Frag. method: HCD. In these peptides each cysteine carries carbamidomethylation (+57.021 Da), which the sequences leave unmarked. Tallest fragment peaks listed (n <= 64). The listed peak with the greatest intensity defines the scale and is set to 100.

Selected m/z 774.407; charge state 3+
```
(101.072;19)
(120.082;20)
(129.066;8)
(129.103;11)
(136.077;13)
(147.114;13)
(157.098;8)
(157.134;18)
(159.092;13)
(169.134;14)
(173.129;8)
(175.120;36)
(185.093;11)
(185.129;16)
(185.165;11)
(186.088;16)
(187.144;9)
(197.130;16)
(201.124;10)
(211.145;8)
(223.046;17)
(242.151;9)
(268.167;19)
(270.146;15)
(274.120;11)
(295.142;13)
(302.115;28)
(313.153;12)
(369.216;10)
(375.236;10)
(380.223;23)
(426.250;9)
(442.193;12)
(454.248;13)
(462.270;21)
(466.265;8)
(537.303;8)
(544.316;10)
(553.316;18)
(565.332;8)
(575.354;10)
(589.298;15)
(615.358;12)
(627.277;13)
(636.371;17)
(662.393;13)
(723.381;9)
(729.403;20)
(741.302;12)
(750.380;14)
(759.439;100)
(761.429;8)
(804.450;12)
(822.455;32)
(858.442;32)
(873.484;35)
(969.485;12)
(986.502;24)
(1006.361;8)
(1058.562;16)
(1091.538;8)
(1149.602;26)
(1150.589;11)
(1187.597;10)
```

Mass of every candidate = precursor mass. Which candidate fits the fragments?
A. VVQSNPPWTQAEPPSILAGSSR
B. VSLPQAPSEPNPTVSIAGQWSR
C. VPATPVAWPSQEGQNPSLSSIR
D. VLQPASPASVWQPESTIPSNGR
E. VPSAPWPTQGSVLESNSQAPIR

The answer is C, VPATPVAWPSQEGQNPSLSSIR. b and y ions with a match: 1 for A, 1 for B, 18 for C, 1 for D and 2 for E.

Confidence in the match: 99%
Fragment annotation:
759.44  y7
175.12  y1
873.48  y8
822.46  b8
380.22  y7(2+)
462.27  y4
268.17  b3
101.07  imm(Q)
636.37  b7
186.09  GQ internal
1058.56  y10
197.13  b2
270.15  PAT internal
750.38  y14(2+)
169.13  a2
454.25  PVAW internal
662.39  y6
295.14  PSQ-H2O internal
627.28  PSQEGQ internal
159.09  imm(W)
442.19  PSQE internal
313.15  PSQ internal
804.45  b8-H2O
185.09  PS internal
369.22  b4
201.12  SL internal
1187.60  y11
375.24  y3
575.35  y5
157.10  PS-CO internal
537.30  PATPVA internal
565.33  b6
466.27  b5
173.13  SL-CO internal